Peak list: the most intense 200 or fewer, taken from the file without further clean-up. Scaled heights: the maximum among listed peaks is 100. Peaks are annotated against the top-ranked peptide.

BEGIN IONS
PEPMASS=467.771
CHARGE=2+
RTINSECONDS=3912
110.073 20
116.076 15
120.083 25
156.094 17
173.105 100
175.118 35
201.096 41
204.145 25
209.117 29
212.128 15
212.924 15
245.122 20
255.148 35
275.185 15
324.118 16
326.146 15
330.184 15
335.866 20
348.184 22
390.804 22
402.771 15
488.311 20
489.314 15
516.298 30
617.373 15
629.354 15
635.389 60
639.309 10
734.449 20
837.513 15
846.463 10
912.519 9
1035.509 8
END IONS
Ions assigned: [(175.118, "y1+"), (488.311, "y4+"), (635.389, "y5+"), (734.449, "y6+"), (617.373, "y5-H2O+"), (846.463, "y7-NH3+"), (120.083, "Imm-F")]
Ranked matches:
* AEVFSLIR 99%
Formula: C43H71N11O12
Intensity explained: 24%
Bonds covered: 4 of 7
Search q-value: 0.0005
Protein: GTP cyclohydrolase 1 (folE, Q8NM84)
Protein's organism: Corynebacterium glutamicum

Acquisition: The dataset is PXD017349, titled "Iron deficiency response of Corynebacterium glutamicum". The sample under study is from Corynebacterium glutamicum ATCC 13032. The study examines how the soil bacterium Corynebacterium glutamicum adjusts its proteome to iron limitation during growth in glucose minimal medium. Wild-type cells were grown with regular (36 µM) or low (1 µM) iron in biological triplicates, with technical replicates, and harvested in late exponential phase. They were analysed by shotgun nanoLC-MS/MS and SWATH-MS quantification. Conditions of this sample: strain: ATCC 13032; genotype: wild type; material: cells; medium: glucose minimal medium; time: late exponential phase; treatment: regular iron; dose: 36 µM iron. For digestion, trypsin was used. These spectra were measured on TripleTOF 6600.